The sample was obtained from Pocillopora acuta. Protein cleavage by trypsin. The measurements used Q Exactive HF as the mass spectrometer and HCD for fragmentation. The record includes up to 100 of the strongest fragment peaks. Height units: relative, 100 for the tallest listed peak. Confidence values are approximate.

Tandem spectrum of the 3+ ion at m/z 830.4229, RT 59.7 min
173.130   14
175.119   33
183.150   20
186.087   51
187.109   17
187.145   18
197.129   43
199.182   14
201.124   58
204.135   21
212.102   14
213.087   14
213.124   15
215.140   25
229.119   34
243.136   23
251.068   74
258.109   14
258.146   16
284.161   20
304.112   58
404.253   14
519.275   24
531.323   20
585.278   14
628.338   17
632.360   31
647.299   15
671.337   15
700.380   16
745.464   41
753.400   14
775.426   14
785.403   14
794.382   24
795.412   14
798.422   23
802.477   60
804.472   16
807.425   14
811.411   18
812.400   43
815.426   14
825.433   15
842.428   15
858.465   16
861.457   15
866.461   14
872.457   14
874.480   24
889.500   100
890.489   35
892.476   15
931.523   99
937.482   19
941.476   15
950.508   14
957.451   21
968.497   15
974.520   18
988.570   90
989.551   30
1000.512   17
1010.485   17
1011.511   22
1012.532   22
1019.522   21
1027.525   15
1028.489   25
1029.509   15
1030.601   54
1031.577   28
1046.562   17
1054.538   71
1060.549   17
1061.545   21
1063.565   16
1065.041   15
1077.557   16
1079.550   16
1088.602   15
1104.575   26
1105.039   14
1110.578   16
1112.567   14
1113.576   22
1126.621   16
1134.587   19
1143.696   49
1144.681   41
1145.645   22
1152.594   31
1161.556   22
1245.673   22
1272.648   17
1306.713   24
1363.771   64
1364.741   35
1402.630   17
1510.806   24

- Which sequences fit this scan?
  DLGQTLEEAASETGVVSGLIDSIGK
Chance of being right: 99%
Not ruled out: nothing close

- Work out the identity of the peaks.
  y(2)-NH3 = 187.109, a(2) = 201.124, y(2) = 204.135, b(2) = 229.119, a(3) = 258.146, y(4) = 404.253, y(5) = 519.275, b(6) = 628.338, y(6) = 632.360, y(8) = 802.477, y(9)-NH3 = 872.457, y(9) = 889.500, b(9) = 957.451, y(10) = 988.570, b(10)-H2O = 1010.485, b(10) = 1028.489, b(14) = 1402.630

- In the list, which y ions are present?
  y2, y4, y5, y6, y8, y9 and y10.

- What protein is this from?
  FERM domain-containing protein (pdam_00014226, A0A3M6UGJ7, Pocillopora damicornis), residues 1787 to 1811; it is shared, with other genes numbering 1.